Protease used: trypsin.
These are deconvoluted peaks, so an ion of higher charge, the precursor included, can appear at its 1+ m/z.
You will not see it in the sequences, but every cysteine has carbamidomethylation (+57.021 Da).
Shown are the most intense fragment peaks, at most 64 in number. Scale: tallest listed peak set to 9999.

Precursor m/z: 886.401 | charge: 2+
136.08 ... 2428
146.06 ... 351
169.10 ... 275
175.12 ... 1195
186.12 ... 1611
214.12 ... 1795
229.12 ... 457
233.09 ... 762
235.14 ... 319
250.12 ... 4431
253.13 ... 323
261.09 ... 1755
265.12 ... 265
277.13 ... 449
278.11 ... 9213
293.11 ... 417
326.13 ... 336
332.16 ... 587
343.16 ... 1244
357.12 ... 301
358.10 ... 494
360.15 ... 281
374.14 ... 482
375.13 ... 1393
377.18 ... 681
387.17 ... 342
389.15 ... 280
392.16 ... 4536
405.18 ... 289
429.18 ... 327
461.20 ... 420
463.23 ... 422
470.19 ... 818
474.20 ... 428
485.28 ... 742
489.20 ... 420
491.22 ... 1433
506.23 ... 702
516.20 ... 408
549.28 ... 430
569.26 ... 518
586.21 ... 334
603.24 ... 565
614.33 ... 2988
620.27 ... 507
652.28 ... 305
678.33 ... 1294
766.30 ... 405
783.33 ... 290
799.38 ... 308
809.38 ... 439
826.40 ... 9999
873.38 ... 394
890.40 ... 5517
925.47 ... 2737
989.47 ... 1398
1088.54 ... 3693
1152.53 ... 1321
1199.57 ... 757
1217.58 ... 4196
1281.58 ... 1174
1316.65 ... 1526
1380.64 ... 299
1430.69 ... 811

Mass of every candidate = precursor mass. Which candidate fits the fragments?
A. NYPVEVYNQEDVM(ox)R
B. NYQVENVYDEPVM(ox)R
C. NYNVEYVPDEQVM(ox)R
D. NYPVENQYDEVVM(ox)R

C; NYNVEYVPDEQVM(ox)R. Matched fragment ions of the b and y series: 2 for A, 2 for B, 13 for C and 2 for D.

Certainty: confident, 99%
Ion assignments: 136.08 = Imm-Y, 175.12 = y1, 186.12 = int NV-CO, 214.12 = int NV, 229.12 = int VE, 250.12 = a2, 261.09 = b2-NH3, 265.12 = int EY-CO, 278.11 = b2, 293.11 = int EY, 343.16 = int NVE, 375.13 = b3-NH3, 377.18 = int YNV, 392.16 = b3, 463.23 = a4, 470.19 = int PDEQ, 474.20 = b4-NH3, 485.28 = y4-CH4SO, 491.22 = b4, 506.23 = int YNVE, 549.28 = y4, 569.26 = int PDEQV, 603.24 = b5-NH3, 614.33 = y5-CH4SO, 620.27 = b5, 678.33 = y5, 766.30 = b6-NH3, 783.33 = b6, 826.40 = y7-CH4SO, 873.38 = y7-NH3, 890.40 = y7, 925.47 = y8-CH4SO, 989.47 = y8, 1088.54 = y9-CH4SO, 1152.53 = y9, 1217.58 = y10-CH4SO, 1281.58 = y10, 1316.65 = y11-CH4SO, 1380.64 = y11, 1430.69 = y12-CH4SO